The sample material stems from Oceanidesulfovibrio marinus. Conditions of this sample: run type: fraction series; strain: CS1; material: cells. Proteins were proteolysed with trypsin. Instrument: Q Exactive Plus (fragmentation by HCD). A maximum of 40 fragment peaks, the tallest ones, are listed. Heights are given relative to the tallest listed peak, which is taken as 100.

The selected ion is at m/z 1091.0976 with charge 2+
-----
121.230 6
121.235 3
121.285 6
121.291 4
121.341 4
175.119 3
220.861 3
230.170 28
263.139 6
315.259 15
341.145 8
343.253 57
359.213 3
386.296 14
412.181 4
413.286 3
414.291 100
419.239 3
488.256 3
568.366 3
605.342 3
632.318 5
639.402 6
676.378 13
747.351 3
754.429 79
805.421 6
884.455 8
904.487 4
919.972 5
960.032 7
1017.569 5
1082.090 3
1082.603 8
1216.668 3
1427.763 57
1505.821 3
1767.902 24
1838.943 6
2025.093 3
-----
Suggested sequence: (+229.16)-LAPGADPNAQLVEASVRPF - 99%
Modifications: a TMT 6/10/11-plex tag on the N-terminus
Formula: C95[13C]4H158N25[15N]O29
Monoisotopic mass: 2180.1793 Da
Precursor error: +0.6 ppm
Matched intensity: 89%
Bonds covered: 13 of 18
Termini: one end was not made by the enzyme
Identified fragments: {"b2": 414.291, "b6": 754.429, "y13": 1427.763, "b1": 343.253, "tag ion": 230.170, "y17": 1767.902, "a1": 315.259, "a2": 386.296, "y6": 676.378, "y17++": 884.455, "int. PGAD": 341.145, "b17++": 960.032, "y2": 263.139, "b5": 639.402, "y7": 805.421, "y18": 1838.943, "y18++": 919.972, "y9": 1017.569, "y8": 904.487, "y5": 605.342, "b4": 568.366, "b13": 1505.821, "y3": 419.239, "y11": 1216.668, "p-H2O++": 1082.090}